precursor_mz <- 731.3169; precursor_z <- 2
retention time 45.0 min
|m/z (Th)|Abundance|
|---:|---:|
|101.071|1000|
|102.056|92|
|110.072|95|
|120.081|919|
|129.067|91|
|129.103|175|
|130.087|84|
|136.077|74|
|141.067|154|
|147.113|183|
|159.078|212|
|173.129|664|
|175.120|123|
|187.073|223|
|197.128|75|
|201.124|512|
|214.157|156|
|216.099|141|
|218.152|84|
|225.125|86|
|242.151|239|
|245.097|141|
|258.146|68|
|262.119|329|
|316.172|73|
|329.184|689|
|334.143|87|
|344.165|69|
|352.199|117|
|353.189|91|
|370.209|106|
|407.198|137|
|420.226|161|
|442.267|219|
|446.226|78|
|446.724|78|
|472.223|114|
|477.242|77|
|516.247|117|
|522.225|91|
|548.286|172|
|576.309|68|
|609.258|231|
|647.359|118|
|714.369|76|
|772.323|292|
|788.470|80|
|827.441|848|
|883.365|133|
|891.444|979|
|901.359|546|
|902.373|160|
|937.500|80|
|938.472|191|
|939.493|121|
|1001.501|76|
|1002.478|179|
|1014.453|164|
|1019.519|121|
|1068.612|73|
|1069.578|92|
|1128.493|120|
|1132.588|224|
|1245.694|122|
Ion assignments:
m/z 147.113: y1
m/z 407.198: y3
m/z 522.225: y4
m/z 609.258: y5
m/z 772.323: y6
m/z 901.359: y7
m/z 1014.453: y8
m/z 1128.493: y9
m/z 187.073: b2
m/z 334.143: b3
m/z 129.103: y1-H2O
m/z 130.087: y1-NH3
m/z 258.146: y2-H2O
m/z 159.078: a2
m/z 102.056: imm(E)
m/z 120.081: imm(F)
m/z 136.077: imm(Y)
Best hit: GEFNIEYSDMEK - 99%
Modifications: none
Chemical formula: C63H92N14O24S
Precursor error: +4.3 ppm
Explained intensity: 27%
Backbone bonds with an ion: 9 of 11
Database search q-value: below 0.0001
Protein: Ribosome-releasing factor 2, mitochondrial (MEF2, P39677)
Protein's organism: Saccharomyces cerevisiae
Measured neutral mass: 1460.619 Da
Further peaks fit a co-eluting peptide: SLQLQPM(ox)VQSWK, 2+, precursor 730.88. Ions: b2 201.124, b3 329.184, y3 420.226, b4 442.267, y4 548.286, y7 891.444, y9 1132.588

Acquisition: The sample was sourced from Saccharomyces cerevisiae. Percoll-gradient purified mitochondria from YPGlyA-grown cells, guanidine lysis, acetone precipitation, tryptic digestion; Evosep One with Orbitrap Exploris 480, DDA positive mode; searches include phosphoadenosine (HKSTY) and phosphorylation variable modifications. Experimental condition: material: mitochondria; genotype: wild type; method: Orbitrap Exploris 480, DDA positive mode. Proteolytic enzyme: trypsin. Fragmentation used: HCD.